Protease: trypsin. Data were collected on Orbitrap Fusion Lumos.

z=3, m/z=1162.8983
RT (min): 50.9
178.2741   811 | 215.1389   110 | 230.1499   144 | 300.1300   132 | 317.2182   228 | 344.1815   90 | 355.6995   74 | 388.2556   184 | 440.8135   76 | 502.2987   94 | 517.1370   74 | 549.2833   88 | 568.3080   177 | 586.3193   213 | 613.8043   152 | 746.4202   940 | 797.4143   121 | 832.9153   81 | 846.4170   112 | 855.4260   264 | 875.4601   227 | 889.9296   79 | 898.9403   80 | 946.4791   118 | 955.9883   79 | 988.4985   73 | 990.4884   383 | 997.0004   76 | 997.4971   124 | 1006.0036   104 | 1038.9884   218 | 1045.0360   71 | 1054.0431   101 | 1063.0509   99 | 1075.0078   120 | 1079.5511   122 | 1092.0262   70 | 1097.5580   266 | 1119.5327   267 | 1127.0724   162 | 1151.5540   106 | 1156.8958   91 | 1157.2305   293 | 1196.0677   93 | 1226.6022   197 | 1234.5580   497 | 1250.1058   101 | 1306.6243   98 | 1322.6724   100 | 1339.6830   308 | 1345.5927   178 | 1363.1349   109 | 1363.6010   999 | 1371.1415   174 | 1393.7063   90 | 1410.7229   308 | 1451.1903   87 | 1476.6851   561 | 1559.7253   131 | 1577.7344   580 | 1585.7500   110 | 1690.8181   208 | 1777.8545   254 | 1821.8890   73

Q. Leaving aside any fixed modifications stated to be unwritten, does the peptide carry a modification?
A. No, there is none to report.

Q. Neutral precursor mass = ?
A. It is 3485.673 Da, since (m/z − 1.00728) × 3 gives that value.

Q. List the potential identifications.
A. {"ELTKNPNSNVELAGGNASLTIEDEDEPFNAGIK": 0.99}

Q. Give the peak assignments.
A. a2 at 215.1389 | int(TK) at 230.1499 | int(AGGN) at 300.1300 | y3 at 317.2182 | b3 at 344.1815 | y4 at 388.2556 | y5 at 502.2987 | b10 2+ at 549.2833 | b5-H2O at 568.3080 | b5 at 586.3193 | b11 2+ at 613.8043 | y7 at 746.4202 | b7 at 797.4143 | b17-H2O 2+ at 846.4170 | b17 2+ at 855.4260 | y8 at 875.4601 | b18-H2O 2+ at 889.9296 | b18 2+ at 898.9403 | b19-H2O 2+ at 946.4791 | y9 at 990.4884 | b20-H2O 2+ at 997.0004 | b20-NH3 2+ at 997.4971 | b20 2+ at 1006.0036 | y20 2+ at 1038.9884 | b21-NH3 2+ at 1054.0431 | b10-H2O at 1079.5511 | b10 at 1097.5580 | y10 at 1119.5327 | b22 2+ at 1127.0724 | parent-H2O 3+ at 1156.8958 | parent-NH3 3+ at 1157.2305 | b11 at 1226.6022 | y11 at 1234.5580 | b25 2+ at 1306.6243 | b12 at 1339.6830 | y12-H2O at 1345.5927 | y12 at 1363.6010 | b26 2+ at 1371.1415 | b13-NH3 at 1393.7063 | b13 at 1410.7229 | y28 2+ at 1451.1903 | y13 at 1476.6851 | y14-H2O at 1559.7253 | y14 at 1577.7344 | b30 2+ at 1585.7500 | y15 at 1690.8181 | y16 at 1777.8545

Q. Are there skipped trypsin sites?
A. The count is 1, after K4.